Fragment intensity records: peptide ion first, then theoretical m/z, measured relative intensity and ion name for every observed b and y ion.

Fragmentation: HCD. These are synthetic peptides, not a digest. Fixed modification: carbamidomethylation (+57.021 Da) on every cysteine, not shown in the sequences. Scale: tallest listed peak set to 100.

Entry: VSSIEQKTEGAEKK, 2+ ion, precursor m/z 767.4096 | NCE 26
147.113 23 y1
187.108 12 b2
274.140 12 b3
275.208 58 y2
387.224 9 b4
404.250 12 y3
516.266 14 b5
532.309 28 y5
574.301 14 y10^2
630.843 19 y11^2
644.325 14 b6
661.352 16 y6
674.359 79 y12^2
694.357 40 b13^2
717.875 100 y13^2
762.399 56 y7
772.420 14 b7
873.468 12 b8
890.494 30 y8
1002.510 33 b9
1018.553 35 y9
1130.569 14 b11
1147.595 60 y10
1259.611 49 b12
1347.711 7 y12
1387.706 14 b13

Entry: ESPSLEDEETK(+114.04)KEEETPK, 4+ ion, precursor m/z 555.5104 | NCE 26
217.082 7 b2
244.166 3 y2
345.213 2 y3
401.167 1 b4
401.879 3 y9^3
430.722 3 y7^2
474.256 2 y4
487.907 3 y11^3
514.251 3 b5
526.249 6 y12^3
551.791 6 y8^2
569.264 10 y13^3
602.314 17 y9^2
603.298 4 y5
606.958 12 y14^3
635.969 19 y15^3
666.836 15 y10^2
668.320 100 y16^3
697.331 5 y17^3
731.357 7 y11^2
732.341 5 y6
788.870 17 y12^2
853.392 14 y13^2
909.934 5 y14^2
953.450 7 y15^2

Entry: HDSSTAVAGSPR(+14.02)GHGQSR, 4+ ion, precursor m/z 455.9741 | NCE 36
175.119 7 y1
253.093 16 b2
262.151 2 y2
321.159 1 y6^2
340.125 7 b3
427.157 3 b4
447.231 7 y4
454.744 10 y8^2
498.260 8 y9^2
526.771 62 y10^2
528.205 9 b5
562.289 100 y11^2
584.290 4 y5
599.242 33 b6
611.824 23 y12^2
641.311 13 y6
647.342 6 y13^2
698.310 5 b7

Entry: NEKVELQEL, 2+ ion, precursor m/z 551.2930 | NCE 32
132.102 100 y1
244.093 38 b2
261.145 21 y2
300.653 5 b5^2
372.188 31 b3
389.203 10 y3
421.224 12 b7^2
471.256 50 b4
485.746 10 b8^2
494.271 7 y8^2
600.299 93 b5
713.383 95 b6
730.398 12 y6
841.441 57 b7
858.493 17 y7
970.484 17 b8